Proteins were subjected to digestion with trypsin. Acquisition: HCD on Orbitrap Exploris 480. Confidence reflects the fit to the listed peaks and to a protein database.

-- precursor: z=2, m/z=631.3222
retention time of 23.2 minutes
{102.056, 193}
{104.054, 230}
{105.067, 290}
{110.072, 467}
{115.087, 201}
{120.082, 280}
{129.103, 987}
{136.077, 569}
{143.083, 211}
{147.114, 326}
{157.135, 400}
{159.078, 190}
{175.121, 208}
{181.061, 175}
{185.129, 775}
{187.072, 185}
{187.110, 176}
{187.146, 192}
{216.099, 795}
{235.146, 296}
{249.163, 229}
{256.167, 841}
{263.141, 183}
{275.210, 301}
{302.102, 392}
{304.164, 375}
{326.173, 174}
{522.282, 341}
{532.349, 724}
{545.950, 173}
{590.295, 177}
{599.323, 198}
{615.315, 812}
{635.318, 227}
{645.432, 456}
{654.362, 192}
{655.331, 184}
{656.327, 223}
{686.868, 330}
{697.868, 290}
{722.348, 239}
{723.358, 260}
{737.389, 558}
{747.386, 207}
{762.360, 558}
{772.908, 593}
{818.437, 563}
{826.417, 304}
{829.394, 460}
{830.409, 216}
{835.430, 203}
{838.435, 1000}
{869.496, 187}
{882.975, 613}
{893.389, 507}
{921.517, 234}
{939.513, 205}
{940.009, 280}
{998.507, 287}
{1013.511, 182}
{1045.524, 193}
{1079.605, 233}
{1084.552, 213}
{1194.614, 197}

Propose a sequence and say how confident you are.
LAALMM(+15.99)PVDER (prob. 90%); else LAALM(+15.99)MPVDER (prob. 5%)
The doubt is over which residue is modified.

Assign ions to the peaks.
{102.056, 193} E immonium
{104.054, 230} M immonium
{105.067, 290} n/a
{110.072, 467} n/a
{115.087, 201} n/a
{120.082, 280} n/a
{129.103, 987} n/a
{136.077, 569} n/a
{143.083, 211} n/a
{147.114, 326} n/a
{157.135, 400} a2
{159.078, 190} n/a
{175.121, 208} y1
{181.061, 175} n/a
{185.129, 775} b2
{187.072, 185} n/a
{187.110, 176} n/a
{187.146, 192} n/a
{216.099, 795} n/a
{235.146, 296} n/a
{249.163, 229} n/a
{256.167, 841} b3
{263.141, 183} n/a
{275.210, 301} n/a
{302.102, 392} n/a
{304.164, 375} y2
{326.173, 174} n/a
{522.282, 341} n/a
{532.349, 724} n/a
{545.950, 173} n/a
{590.295, 177} n/a
{599.323, 198} parent-CH4SO^2+
{615.315, 812} y5
{635.318, 227} n/a
{645.432, 456} n/a
{654.362, 192} n/a
{655.331, 184} n/a
{656.327, 223} n/a
{686.868, 330} n/a
{697.868, 290} n/a
{722.348, 239} n/a
{723.358, 260} n/a
{737.389, 558} n/a
{747.386, 207} n/a
{762.360, 558} y6
{772.908, 593} n/a
{818.437, 563} n/a
{826.417, 304} n/a
{829.394, 460} y7-CH4SO
{830.409, 216} n/a
{835.430, 203} n/a
{838.435, 1000} n/a
{869.496, 187} n/a
{882.975, 613} n/a
{893.389, 507} y7
{921.517, 234} n/a
{939.513, 205} n/a
{940.009, 280} n/a
{998.507, 287} n/a
{1013.511, 182} y9-CH4SO
{1045.524, 193} n/a
{1079.605, 233} n/a
{1084.552, 213} y10-CH4SO
{1194.614, 197} n/a

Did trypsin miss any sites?
None present.

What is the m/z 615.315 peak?
Ion y5 is the peak at m/z 615.315: the last 5 residues (PVDER), charge 1+.

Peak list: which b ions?
b2 and b3.